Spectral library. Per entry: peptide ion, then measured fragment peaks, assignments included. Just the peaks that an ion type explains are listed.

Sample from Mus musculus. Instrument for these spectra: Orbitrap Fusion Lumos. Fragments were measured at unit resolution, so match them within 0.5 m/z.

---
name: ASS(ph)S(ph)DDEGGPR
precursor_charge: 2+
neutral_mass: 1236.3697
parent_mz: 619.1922
peaks:
- [157.12, 105, "y1-H2O"]
- [159.05, 282, "b2"]
- [175.11, 519, "y1"]
- [258.19, 125, "y5²⁺"]
- [272.10, 283, "y2"]
- [329.14, 195, "y3"]
- [369.21, 326, "y4-NH3"]
- [386.24, 999, "y4"]
- [387.07, 164, "y4 isotope"]
- [491.18, 142, "y9-H3PO4²⁺"]
- [497.27, 222, "y5-H2O"]
- [515.23, 439, "y5"]
- [516.20, 191, "y5 isotope"]
- [630.29, 575, "y6"]
- [631.32, 165, "y6 isotope"]
- [745.29, 117, "y7"]
- [814.25, 216, "y8-H3PO4"]
- [815.41, 111, "y8-H3PO4 isotope"]
- [912.30, 222, "y8"]
Probability: 90%
Could also be: AS(ph)SS(ph)DDEGGPR (prob. 5%)